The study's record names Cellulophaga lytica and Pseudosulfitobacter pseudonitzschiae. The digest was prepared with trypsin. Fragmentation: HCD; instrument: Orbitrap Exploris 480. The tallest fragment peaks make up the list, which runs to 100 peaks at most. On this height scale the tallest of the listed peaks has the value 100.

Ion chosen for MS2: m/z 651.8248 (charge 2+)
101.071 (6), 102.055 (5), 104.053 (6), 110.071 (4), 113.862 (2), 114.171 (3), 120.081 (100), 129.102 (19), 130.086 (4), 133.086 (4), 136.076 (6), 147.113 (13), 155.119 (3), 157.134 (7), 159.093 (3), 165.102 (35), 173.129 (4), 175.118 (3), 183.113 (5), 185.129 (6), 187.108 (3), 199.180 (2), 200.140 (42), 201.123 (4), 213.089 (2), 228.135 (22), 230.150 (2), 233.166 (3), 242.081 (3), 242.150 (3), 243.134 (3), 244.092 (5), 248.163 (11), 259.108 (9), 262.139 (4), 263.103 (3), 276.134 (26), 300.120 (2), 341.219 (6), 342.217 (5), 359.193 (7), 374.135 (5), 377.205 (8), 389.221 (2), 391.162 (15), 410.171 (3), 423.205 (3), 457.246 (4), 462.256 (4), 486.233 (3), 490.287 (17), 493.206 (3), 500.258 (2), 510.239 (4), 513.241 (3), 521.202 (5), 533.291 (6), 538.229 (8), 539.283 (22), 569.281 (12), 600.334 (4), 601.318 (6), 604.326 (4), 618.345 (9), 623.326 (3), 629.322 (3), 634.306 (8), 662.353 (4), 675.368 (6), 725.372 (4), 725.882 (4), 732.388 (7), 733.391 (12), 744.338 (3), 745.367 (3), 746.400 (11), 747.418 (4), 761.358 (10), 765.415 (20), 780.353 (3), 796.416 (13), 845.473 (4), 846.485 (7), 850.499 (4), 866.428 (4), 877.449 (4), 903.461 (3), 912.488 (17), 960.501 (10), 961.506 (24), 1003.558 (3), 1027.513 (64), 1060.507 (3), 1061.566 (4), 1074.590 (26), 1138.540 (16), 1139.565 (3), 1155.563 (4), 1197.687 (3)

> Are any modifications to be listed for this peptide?
No modification to report.

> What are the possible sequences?
FQDFFQLETK
How sure: high

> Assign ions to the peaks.
120.081: imm F, 1027.513: y8, 276.134: b2, 765.415: y6, 129.102: y1-H2O, 490.287: y4, 912.488: y7, 391.162: b3, 147.113: y1, 569.281: y9-H2O^2+, 248.163: y2, 618.345: y5, 259.108: b2-NH3, 538.229: b4, 377.205: y3, 359.193: y3-H2O, 101.071: imm Q, 601.318: y5-NH3, 244.092: int. QD, 521.202: b4-NH3, 102.055: imm E, 374.135: b3-NH3, 1155.563: y9, 130.086: y1-NH3, 510.239: a4, 600.334: y5-H2O, 410.171: int. DFF, 423.205: int. FFQ, 243.134: int. LE, 263.103: int. DF, 242.150: int. QL, 230.150: y2-H2O, 389.221: int. FQL

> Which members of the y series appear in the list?
y1, y2, y3, y4, y5, y6, y7, y8 and y9.

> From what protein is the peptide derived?
DNA-directed RNA polymerase subunit beta (rpoB, F0RA30, Cellulophaga lytica), residues 31 to 40.

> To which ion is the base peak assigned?
The ion imm F accounts for m/z 120.081: the immonium ion of phenylalanine.

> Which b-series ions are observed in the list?
b2, b3 and b4.